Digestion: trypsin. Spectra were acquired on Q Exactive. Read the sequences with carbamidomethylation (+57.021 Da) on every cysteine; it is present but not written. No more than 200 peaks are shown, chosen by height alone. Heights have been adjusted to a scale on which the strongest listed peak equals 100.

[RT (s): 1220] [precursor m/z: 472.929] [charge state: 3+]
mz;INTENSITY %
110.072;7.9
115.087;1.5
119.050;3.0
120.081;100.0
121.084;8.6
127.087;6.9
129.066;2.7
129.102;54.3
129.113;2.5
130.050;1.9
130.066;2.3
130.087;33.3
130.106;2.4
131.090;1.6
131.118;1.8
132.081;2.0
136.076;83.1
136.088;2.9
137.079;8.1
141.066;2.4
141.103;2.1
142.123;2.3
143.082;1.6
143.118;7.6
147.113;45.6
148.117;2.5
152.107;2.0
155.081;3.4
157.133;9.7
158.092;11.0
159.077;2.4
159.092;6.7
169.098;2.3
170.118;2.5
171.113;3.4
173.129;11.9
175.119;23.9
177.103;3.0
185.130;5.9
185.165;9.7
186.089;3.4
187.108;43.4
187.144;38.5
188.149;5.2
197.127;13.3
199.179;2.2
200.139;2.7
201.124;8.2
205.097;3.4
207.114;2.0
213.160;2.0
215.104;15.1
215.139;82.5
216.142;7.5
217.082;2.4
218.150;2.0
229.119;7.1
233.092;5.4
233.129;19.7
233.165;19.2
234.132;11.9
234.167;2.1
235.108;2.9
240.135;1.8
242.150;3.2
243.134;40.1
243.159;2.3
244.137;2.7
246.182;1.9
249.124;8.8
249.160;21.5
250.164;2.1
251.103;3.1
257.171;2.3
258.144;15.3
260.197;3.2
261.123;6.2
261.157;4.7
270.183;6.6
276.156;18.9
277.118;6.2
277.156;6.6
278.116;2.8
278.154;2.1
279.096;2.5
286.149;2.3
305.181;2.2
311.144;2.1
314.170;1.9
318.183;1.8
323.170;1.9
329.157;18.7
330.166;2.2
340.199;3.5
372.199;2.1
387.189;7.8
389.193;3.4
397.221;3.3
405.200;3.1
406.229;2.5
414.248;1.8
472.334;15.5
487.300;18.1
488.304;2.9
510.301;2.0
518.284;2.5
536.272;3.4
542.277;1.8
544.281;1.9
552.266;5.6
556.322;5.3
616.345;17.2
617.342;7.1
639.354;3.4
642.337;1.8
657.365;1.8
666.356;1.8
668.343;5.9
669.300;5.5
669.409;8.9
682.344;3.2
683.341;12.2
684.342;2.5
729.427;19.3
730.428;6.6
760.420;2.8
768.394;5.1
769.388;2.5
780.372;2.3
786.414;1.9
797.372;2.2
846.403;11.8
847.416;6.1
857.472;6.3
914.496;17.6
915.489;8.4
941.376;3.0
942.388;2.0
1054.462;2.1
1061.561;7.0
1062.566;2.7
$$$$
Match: LEIFGPNKLEEK [50%]; or IEIFGPNKLEEK [50%]
Identified fragments (first sequence):
y1 147.113
y2 276.156
y3 405.200
y4 518.284
y6 760.420
y7 857.472
y8 914.496
y9 1061.561
b2 243.134
b6 657.365
y1-H2O 129.102
y1-NH3 130.087
y2-H2O 258.144
y2-NH3++ 130.066
y3-H2O 387.189
y6-NH3++ 372.199
b6-H2O 639.354
a2 215.139
int(IFG) 318.183
int(PNK) 340.199
int(GPNK) 397.221
imm(F) 120.081
imm(F) 13C 121.084
y1-NH3 13C 131.090
y1 13C 148.117
a2 13C 216.142
b2 13C 244.137
y2 13C 277.156
y9 13C 1062.566